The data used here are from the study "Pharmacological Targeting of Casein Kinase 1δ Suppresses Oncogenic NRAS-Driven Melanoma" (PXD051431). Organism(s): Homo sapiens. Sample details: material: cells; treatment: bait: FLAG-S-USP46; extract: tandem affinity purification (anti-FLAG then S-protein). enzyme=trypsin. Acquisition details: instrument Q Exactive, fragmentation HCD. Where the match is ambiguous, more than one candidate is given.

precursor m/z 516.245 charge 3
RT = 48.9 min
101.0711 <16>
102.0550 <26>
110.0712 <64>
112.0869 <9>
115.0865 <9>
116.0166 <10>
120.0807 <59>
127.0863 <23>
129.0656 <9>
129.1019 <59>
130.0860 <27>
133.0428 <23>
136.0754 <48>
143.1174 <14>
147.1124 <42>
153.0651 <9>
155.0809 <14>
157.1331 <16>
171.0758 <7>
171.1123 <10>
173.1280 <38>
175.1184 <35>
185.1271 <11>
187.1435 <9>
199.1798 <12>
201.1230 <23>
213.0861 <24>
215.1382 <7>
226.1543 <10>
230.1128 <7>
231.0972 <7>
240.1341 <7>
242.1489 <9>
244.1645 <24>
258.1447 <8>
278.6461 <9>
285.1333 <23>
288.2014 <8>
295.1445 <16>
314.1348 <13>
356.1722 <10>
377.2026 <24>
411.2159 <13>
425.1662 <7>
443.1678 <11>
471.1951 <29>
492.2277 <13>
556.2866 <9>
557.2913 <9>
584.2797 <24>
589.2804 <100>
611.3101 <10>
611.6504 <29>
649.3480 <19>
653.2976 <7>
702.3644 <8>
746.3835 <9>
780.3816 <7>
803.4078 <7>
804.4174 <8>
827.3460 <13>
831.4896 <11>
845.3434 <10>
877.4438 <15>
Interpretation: FHADIC[Carbamidomethyl]TLPDTEK
Confidence in the match: high, 99%
PTMs: carbamidomethylation on C6
Formula: C67H103N17O23S
Bond coverage: 10 of 12
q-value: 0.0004
Protein: Albumin (ALB, P02769)
Location: 532-544
Organism: Bos taurus
Neutral mass: 1545.713 Da
Order not shown by the fragments: F1-H2, T11-E12
Marked peaks: {"147.1124": "y1", "377.2026": "y3", "492.2277": "y4", "589.2804": "y5", "295.1445": "y5++", "702.3644": "y6", "803.4078": "y7", "285.1333": "b2", "356.1722": "b3", "471.1951": "b4", "584.2797": "b5", "129.1019": "y1-H2O", "130.0860": "y1-NH3", "258.1447": "y2-H2O", "827.3460": "b7-H2O", "556.2866": "a5", "314.1348": "int(PDT)", "102.0550": "imm(E)", "110.0712": "imm(H)", "120.0807": "imm(F)", "133.0428": "imm(C(cam))"}